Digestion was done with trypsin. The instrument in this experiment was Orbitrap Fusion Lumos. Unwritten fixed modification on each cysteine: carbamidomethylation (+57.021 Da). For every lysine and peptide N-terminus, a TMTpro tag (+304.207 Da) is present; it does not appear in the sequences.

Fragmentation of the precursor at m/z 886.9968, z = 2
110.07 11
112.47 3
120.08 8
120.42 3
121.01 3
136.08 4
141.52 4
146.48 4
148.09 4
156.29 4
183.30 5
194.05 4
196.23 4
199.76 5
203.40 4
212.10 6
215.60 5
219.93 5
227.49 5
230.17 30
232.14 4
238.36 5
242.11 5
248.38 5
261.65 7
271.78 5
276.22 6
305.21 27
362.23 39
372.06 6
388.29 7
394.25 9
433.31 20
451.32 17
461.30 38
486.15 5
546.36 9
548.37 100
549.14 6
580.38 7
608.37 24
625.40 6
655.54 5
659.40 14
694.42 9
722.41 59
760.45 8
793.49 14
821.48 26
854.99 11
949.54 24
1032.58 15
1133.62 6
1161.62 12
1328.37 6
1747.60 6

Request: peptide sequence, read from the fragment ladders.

The precursor ion (m/z 886.9968, charge 2+) has a neutral mass of 1771.979 Da.

b series | from N-terminus | start H+ (1.007):
b1 362.23: +361.22 = G with the terminal +304.21
b2 461.30: +99.07 = V
b3 608.37: +147.07 = F
b4 722.41: +114.04 = N
b5 821.48: +99.07 = V
b6 949.54: +128.06 = Q
Delta mass, final b ion to full peptide (MH+ minus water): 805.44 = an unassigned stretch

Partial sequence: GVFNVQ(805.44 Da).

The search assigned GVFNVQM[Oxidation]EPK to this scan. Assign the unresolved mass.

Gap 805.44 -> M[Oxidation]EPK[TMTpro] (805.433)
Its calculated mass is 1771.979 Da, and the precursor gives 1771.979.

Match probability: 99%
Ions assigned: [(548.37, "y2"), (722.41, "b4"), (362.23, "b1"), (461.30, "b2"), (305.21, "intact tag"), (821.48, "b5"), (608.37, "b3"), (949.54, "b6"), (433.31, "a2"), (451.32, "y1"), (1032.58, "b7-CH4SO"), (793.49, "a5"), (659.40, "y3-H2O"), (1161.62, "b8-CH4SO"), (854.99, "p-CH4SO 2+"), (694.42, "a4"), (760.45, "y4-CH4SO"), (120.08, "imm F"), (580.38, "a3")]